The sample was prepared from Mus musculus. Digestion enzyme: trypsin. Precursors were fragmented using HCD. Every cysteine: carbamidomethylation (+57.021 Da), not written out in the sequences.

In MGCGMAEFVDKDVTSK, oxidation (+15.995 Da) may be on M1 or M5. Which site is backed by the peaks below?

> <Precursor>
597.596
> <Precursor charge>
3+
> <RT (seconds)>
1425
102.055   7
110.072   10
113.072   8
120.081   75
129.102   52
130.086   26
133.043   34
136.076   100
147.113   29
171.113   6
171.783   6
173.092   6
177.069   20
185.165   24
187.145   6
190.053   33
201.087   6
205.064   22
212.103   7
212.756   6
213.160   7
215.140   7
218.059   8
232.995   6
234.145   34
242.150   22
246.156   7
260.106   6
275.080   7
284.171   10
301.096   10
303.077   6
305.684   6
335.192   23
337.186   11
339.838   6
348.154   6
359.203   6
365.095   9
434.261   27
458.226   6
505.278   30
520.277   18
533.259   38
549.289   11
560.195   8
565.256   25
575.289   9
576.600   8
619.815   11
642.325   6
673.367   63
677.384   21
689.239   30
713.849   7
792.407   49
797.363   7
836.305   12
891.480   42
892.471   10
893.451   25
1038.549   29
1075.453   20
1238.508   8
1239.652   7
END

The observation of b2 at 205.064, b3 at 365.095 and y13++ at 713.849 is consistent with M1 and inconsistent with M5. The site is M1, that is, M(ox)GCGMAEFVDKDVTSK.

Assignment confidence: 0.99
Fragment ions:
120.081 → F immonium
129.102 → y1-H2O
792.407 → y7
891.480 → y8
133.043 → C(cam) immonium
234.145 → y2
689.239 → b7-CH4SO
1038.549 → y9
147.113 → y1
434.261 → y4
130.086 → y1-NH3
335.192 → y3
205.064 → b2
677.384 → y6
177.069 → a2
836.305 → b8-CH4SO
549.289 → y5
619.815 → y11++
301.096 → b3-CH4SO
575.289 → y10-H2O++
365.095 → b3
560.195 → b6-CH4SO
275.080 → int GCG
102.055 → E immonium
713.849 → y13++
348.154 → int AEF
260.106 → int GMA
458.226 → int VDKD